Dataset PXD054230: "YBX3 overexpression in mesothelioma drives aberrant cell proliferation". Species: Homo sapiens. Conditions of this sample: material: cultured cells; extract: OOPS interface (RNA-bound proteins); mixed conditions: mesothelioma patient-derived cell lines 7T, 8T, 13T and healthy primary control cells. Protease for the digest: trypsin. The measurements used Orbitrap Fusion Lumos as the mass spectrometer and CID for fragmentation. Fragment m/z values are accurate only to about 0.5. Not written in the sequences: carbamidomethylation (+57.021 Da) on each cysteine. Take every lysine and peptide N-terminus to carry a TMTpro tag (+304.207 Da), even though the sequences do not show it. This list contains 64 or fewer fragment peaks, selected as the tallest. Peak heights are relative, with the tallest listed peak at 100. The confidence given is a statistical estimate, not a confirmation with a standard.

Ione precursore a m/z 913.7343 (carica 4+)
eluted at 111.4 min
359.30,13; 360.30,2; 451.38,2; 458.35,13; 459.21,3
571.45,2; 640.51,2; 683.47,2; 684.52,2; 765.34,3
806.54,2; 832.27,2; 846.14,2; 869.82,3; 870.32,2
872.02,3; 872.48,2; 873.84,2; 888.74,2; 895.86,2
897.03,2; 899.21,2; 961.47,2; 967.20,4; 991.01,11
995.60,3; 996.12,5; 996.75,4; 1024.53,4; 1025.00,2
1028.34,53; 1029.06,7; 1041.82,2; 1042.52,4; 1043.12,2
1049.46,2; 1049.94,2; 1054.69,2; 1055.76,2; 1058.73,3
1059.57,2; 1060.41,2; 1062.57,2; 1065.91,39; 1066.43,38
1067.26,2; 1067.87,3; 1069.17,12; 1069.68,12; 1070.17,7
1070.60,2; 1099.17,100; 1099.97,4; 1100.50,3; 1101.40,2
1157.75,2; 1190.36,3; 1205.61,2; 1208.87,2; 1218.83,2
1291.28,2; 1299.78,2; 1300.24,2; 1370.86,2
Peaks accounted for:
y3: 359.30
y3 isotope: 360.30
y4: 458.35
y4 isotope: 459.21
y6: 684.52
y15^2+: 832.27
b7: 1054.69
b16^2+: 1069.17
Peptide: MITAAYVPLPTYHNLFPDSMTATQLLVPSR
Probability correct: 90%
Molecular formula: C161[13C]7H264N38[15N]2O46S2
Theoretical neutral mass: 3650.9165 Da
Explained intensity: 11%
Cleavages seen: 6 of 29
Taxon: Homo sapiens
Observed mass: 3650.908 Da
Order taken from the database: M1-V7, P8-L15, P17-Q24, P28-R30